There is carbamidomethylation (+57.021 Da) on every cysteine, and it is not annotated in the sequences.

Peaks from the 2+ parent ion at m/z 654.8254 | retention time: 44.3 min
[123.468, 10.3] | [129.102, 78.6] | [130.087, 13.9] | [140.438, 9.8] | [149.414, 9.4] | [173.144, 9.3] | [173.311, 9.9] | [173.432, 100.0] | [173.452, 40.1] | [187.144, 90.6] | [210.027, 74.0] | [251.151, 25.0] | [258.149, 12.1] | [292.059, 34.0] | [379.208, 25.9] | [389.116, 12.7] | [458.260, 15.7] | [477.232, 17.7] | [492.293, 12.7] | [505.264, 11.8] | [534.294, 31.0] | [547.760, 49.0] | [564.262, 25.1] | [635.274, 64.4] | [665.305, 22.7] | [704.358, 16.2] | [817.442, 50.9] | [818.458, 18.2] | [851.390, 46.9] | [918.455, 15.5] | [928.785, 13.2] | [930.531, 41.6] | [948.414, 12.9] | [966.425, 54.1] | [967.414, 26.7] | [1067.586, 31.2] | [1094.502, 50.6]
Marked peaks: 477.232 [y4] | 564.262 [y5 +S] | 665.305 [y6 +T] | 851.390 [y7 +W] | 966.425 [y8 +D] | 1094.502 [y9 +K] | 547.760 [y9²⁺] | 458.260 [b4] | 129.102 [y1-H2O] | 130.087 [y1-NH3] | 258.149 [y2-H2O] | 948.414 [y8-H2O] | 187.144 [a2]
Best match: TIKDWTSSNEK
Est. probability: 99%
Also possible: none
PTMs: none; Error: +0.4 ppm; Explained intensity: 41%; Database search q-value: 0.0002; From protein: Pericentrin (Pcnt, P48725); Location: 2562-2572; Observed mass: 1307.636 Da; Stretches of unproven order: T1-I2, S8-K11
Looks chimeric with: LQHLLAQQETK (2+), giving 379.208 [b3] | 492.293 [b4] | 505.264 [y4] | 704.358 [y6] | 817.442 [y7] | 930.531 [y8] | 1067.586 [y9]

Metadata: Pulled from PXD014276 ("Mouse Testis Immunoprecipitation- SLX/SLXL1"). Sample source (organism): Mus musculus. Experimental condition: material: testis lysate; treatment: SLX/SLXL1 antibody immunoprecipitation. enzyme=trypsin. Acquired with HCD fragmentation.